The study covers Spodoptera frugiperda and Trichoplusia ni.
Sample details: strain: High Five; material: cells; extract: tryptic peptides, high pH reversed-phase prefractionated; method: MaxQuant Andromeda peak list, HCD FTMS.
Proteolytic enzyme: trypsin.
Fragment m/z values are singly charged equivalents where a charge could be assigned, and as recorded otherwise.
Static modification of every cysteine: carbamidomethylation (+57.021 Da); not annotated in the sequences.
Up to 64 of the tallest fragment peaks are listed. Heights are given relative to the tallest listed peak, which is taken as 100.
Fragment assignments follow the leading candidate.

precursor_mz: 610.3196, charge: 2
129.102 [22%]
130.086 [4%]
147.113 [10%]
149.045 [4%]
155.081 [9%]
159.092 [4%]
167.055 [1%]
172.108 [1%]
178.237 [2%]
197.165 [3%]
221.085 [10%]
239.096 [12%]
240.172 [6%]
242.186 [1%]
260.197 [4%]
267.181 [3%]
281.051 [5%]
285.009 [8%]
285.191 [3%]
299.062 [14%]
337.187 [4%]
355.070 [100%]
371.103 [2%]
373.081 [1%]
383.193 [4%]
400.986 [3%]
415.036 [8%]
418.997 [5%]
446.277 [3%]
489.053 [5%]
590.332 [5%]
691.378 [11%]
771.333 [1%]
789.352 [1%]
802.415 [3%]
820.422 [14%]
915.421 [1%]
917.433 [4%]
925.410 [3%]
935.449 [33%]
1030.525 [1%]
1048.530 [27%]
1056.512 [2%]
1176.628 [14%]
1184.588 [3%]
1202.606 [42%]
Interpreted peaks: 147.113 (y1 +K) | 260.197 (y2 +L) | 446.277 (y3 +W) | 590.332 (y5 +GS) | 691.378 (y6 +T) | 820.422 (y7 +E) | 935.449 (y8 +D) | 1048.530 (y9 +I) | 172.108 (b1 +(carb)-K) | 285.191 (b2 +I) | 129.102 (y1-H2O) | 130.086 (y1-NH3) | 242.186 (y2-H2O) | 337.187 (y6-H2O^2) | 802.415 (y7-H2O) | 917.433 (y8-H2O) | 1030.525 (y9-H2O) | 267.181 (b2-H2O) | 383.193 (b3-NH3) | 159.092 (immonium W)
Plausible peptides:
- (carb)-KIDETGSWLK	high, 90%
Modifications: carbamylation on the N-terminus
Molecular formula: C54H86N14O18
Monoisotopic mass: 1218.6245 Da
Matched intensity: 38%
Cleavages seen: 8 of 9
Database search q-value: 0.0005
Observed mass: 1218.625 Da